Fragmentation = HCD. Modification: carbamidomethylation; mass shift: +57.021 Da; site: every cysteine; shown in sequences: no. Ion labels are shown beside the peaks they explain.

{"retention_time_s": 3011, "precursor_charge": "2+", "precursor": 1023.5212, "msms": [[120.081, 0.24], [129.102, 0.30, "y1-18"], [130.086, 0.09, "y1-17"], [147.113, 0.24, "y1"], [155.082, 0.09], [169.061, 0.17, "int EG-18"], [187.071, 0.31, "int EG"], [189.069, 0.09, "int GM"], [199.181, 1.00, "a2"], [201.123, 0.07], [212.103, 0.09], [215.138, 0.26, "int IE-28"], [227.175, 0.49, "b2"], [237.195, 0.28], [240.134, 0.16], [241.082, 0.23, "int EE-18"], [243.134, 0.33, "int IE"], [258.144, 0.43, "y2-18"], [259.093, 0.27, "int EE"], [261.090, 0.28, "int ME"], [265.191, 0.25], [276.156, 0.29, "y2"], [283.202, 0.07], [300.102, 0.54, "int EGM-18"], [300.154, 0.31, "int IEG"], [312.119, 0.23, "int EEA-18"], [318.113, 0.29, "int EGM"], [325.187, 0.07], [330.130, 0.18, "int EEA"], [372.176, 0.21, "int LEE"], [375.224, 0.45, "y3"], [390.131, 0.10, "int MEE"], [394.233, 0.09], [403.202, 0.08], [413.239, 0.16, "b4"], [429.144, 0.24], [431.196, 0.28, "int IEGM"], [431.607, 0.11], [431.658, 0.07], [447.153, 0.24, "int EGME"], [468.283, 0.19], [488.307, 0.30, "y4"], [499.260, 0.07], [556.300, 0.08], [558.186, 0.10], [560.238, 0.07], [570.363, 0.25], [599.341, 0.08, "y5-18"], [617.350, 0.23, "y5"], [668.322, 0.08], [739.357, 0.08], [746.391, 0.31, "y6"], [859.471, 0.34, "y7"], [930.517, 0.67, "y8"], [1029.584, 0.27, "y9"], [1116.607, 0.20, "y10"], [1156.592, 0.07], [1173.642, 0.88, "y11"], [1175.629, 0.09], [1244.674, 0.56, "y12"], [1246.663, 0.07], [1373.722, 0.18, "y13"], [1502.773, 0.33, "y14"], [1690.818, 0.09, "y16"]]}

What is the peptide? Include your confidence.
IIEGMEEAGSVALEELVEK (confidence 99%)

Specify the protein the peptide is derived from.
Beta-Ala-His dipeptidase (CNDP1, Q96KN2), residues 194 to 212.

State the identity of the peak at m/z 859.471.
m/z 859.471 is assigned as y7, that is, the last 7 residues (LEELVEK), charge 1+.

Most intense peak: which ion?
The peak at m/z 199.181 is assigned to a2, which represents the first 2 residues (II), charge 1+, minus CO.